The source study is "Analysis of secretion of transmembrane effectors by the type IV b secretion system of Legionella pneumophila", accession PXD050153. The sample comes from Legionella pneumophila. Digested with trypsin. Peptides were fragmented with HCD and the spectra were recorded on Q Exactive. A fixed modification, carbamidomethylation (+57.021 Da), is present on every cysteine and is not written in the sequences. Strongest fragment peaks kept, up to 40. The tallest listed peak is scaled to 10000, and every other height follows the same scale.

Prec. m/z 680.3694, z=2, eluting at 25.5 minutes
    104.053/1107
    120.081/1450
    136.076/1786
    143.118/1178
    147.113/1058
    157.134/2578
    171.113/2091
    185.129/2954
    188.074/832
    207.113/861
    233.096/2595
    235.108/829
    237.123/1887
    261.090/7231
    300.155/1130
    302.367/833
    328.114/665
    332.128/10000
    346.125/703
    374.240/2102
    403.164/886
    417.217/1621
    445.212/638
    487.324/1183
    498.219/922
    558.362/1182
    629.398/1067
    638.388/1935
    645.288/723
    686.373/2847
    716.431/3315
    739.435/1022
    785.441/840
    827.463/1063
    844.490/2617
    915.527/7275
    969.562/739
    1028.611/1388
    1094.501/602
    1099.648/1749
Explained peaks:
104.053	Imm-M
143.118	internal-IG-CO
147.113	y1+
157.134	internal-AI-CO
171.113	internal-IG
185.129	internal-AI
233.096	a2+
261.090	b2+
332.128	b3+
374.240	y4+
417.217	a4+
445.212	b4+
487.324	y5+
558.362	y6+
629.398	y7+
716.431	y8+
827.463	y9-NH3+
844.490	y9+
915.527	y10+
1028.611	y11+
1099.648	y12+
Match: MEAIAQSAAIGAVK [99%]
Mods: none
Precursor error: +1.1 ppm
Bonds covered: 10 of 13
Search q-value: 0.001
Residues whose order the peaks leave open: M1-E2, G11-V13